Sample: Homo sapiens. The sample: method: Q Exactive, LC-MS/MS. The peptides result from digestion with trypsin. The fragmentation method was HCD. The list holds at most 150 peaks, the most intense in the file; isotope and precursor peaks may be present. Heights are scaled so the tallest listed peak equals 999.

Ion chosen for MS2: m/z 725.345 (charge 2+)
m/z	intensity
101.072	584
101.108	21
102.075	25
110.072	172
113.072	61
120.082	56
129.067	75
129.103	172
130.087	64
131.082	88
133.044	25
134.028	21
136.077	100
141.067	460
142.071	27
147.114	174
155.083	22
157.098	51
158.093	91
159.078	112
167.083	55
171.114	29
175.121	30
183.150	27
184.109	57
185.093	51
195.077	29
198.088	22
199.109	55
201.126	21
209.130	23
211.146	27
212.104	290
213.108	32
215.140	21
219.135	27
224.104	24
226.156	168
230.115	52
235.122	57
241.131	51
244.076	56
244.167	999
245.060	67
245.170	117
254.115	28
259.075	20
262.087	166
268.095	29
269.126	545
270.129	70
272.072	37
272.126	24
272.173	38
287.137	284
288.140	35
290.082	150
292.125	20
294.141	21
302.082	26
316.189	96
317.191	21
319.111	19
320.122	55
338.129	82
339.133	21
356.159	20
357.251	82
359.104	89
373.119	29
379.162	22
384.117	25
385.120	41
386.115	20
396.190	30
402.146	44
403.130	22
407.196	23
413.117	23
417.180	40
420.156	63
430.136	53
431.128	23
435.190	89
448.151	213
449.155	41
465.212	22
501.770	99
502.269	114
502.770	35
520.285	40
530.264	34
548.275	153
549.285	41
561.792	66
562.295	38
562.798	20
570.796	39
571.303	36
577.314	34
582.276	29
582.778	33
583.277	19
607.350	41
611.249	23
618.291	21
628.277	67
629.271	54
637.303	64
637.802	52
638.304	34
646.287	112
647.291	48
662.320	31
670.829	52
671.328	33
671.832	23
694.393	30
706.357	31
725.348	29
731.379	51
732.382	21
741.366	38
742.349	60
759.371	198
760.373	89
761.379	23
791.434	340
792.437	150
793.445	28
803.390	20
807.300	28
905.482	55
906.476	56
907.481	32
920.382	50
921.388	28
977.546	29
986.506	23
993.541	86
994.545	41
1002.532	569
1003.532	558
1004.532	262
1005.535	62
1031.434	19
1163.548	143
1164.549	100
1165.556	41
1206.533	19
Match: GTQC(+57.02)PN(+0.98)PSSYIPK, probability 85% / GTQ(+0.98)C(+57.02)PNPSSYIPK, probability 15%
The site of the modification is ambiguous.
Mods: carbamidomethylation on C4 and deamidation on N6 | Calculated mass: 1448.6606 Da | Bond coverage: 7 of 12 | Organism: Homo sapiens | Neutral mass: 1448.675 Da
Explained peaks under the best match:
- 147.11: y1
- 244.17: y2
- 357.25: y3
- 607.35: y5
- 791.43: y7
- 1163.55: y10
- 582.28: y10++
- 159.08: b2
- 287.14: b3
- 129.10: y1-H2O
- 130.09: y1-NH3
- 226.16: y2-H2O
- 637.30: y11-H2O++
- 141.07: b2-H2O
- 269.13: b3-H2O
- 131.08: a2
- 254.12: PSS-H2O internal
- 272.13: PSS internal
- 373.12: C(+57.02)PN(+0.98) internal
- 435.19: PSSY internal
- 548.28: PSSYI internal
- 101.07: imm Q
- 101.11: imm K
- 133.04: imm C(cam)
- 136.08: imm Y
- 102.08: imm Q iso1
- 142.07: b2-H2O iso1
- 245.17: y2 iso1
- 270.13: b3-H2O iso1
- 288.14: b3 iso1
- 582.78: y10++ iso1
- 583.28: y10++ iso2
- 637.80: y11-H2O++ iso1
- 638.30: y11-H2O++ iso2
- 792.44: y7 iso1
- 793.45: y7 iso2
- 1164.55: y10 iso1
- 1165.56: y10 iso2